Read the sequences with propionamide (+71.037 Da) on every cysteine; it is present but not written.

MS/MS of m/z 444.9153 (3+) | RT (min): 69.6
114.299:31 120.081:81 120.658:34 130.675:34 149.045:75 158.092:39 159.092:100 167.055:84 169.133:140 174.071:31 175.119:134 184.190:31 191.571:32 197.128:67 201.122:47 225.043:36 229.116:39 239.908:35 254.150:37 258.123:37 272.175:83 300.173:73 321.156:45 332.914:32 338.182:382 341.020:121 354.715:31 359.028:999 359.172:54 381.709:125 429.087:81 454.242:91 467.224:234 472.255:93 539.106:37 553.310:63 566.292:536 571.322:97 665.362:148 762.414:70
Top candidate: WLVTAPVVEYR [99%]
Chemical formula: C64H97N15O16 | Theoretical neutral mass: 1331.7238 Da | Matched intensity: 53% | Observed mass: 1331.724 Da | Order not shown by the fragments: W1-L2, V3-A5
Peak identities: {"566.29": "y4", "338.18": "y2", "467.22": "y3", "665.36": "y5", "169.13": "internal PV-CO", "175.12": "y1", "381.71": "y6++", "159.09": "immonium W", "571.32": "b5", "272.18": "a2", "300.17": "b2", "762.41": "y6", "197.13": "internal PV", "553.31": "b5-H2O", "201.12": "internal VT", "321.16": "y2-NH3", "158.09": "y1-NH3", "229.12": "internal VE"}

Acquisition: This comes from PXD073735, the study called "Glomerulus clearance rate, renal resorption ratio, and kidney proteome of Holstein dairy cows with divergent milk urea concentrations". The sample derives from Bos taurus. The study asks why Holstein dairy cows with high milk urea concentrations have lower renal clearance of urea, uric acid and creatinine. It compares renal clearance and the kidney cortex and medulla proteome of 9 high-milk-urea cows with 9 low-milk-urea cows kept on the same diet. Proteolysis was carried out with trypsin. MS/MS acquired on Q Exactive HF.